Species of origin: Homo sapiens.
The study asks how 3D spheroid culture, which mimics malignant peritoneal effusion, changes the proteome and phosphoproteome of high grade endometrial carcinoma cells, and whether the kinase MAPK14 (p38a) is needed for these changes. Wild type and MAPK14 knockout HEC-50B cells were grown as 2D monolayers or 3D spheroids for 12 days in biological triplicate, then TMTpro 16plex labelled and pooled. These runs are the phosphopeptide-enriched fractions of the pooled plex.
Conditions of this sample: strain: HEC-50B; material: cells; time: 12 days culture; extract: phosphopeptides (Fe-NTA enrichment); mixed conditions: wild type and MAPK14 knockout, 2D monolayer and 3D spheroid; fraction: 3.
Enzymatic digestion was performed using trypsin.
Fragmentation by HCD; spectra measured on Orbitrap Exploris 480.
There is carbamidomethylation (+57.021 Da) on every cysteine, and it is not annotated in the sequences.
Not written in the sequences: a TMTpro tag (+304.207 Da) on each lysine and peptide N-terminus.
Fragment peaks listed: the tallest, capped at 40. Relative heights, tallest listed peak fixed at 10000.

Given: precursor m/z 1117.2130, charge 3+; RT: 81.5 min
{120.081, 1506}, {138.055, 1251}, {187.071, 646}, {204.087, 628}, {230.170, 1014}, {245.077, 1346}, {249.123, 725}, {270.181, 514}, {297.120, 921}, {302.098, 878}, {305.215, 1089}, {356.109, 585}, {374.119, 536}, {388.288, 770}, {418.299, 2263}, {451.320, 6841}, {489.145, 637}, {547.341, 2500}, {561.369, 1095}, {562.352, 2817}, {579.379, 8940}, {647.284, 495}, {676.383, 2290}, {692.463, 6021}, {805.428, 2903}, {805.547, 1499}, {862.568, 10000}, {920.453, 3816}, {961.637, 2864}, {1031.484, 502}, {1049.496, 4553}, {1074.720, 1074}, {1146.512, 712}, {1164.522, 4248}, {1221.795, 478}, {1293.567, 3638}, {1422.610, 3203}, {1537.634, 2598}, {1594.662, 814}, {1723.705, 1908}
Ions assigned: 451.320 is y1+ +K, 579.379 is y2+ +Q, 692.463 is y3+ +I, 805.547 is y4+ +L, 862.568 is y5+ +G, 961.637 is y6+ +V, 1074.720 is y7+ +L, 1221.795 is y8+ +F, 418.299 is b1+ +L, 547.341 is b2+ +E, 676.383 is b3+ +E, 805.428 is b4+ +E, 920.453 is b5+ +D, 1049.496 is b6+ +E, 1164.522 is b7+ +D, 1293.567 is b8+ +E, 1422.610 is b9+ +E, 1537.634 is b10+ +D, 1594.662 is b11+ +G, 1723.705 is b12+ +E, 561.369 is y2-H2O+, 562.352 is y2-NH3+, 1031.484 is b6-H2O+, 1146.512 is b7-H2O+, 187.071 is int(GE), 245.077 is int(ED), 249.123 is int(TF), 270.181 is int(LVG), 302.098 is int(EDG), 356.109 is int(EED-H2O), 374.119 is int(EED), 489.145 is int(EDED), 120.081 is immonium F, 305.215 is intact tag
Putative IDs:
1) LEEEDEDEEDGESGCTFLVGLIQK	99%
Mods: only the fixed ones
Formula: C130[13C]14H227N29[15N]4O55S
From protein: Calpain-2 catalytic subunit (CAPN2, P17655)
Position in protein: 391-414
Order not shown by the fragments: S13-T16